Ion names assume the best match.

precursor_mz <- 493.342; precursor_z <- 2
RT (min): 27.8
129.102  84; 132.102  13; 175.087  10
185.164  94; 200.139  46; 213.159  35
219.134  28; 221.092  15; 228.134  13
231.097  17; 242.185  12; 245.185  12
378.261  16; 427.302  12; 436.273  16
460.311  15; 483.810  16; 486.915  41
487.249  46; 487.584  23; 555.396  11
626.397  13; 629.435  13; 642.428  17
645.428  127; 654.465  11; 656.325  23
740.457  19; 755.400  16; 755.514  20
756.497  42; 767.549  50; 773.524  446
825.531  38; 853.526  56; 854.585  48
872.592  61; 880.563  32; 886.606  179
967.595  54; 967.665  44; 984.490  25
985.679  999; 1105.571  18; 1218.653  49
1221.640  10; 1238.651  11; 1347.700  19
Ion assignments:
- parent, 985.679
- y7, 773.524
- y8, 886.606
- y6, 645.428
- a2, 185.164
- b7, 767.549
- b8, 854.585
- y7-NH3, 756.497
- b2, 213.159
- y2, 219.134
- y7-H2O, 755.514
- y7-H2O++, 378.261
- y4, 460.311
- y1, 132.102
- internal-LKGK, 427.302
- b6, 654.465
Possible identities: {"VLKGKKLSL": "99%"}
PTMs: none
Chemical formula: C46H88N12O11
Calculated mass: 984.6696 Da
Matched intensity: 71%
Cleavages seen: 7 of 8
Measured neutral mass: 984.669 Da
Residues the ladder does not order: G4-K5

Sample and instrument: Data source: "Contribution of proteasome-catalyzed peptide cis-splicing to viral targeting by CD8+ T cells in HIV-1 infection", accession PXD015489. Organism: Homo sapiens. Experimental condition: strain: C8166; material: T cell line cells; treatment: HIV-1 IIIB infection; extract: HLA class I-bound peptides (W6/32 immunoprecipitation). Digestion protocol: none (no protease). Source instrument: Orbitrap Fusion Lumos.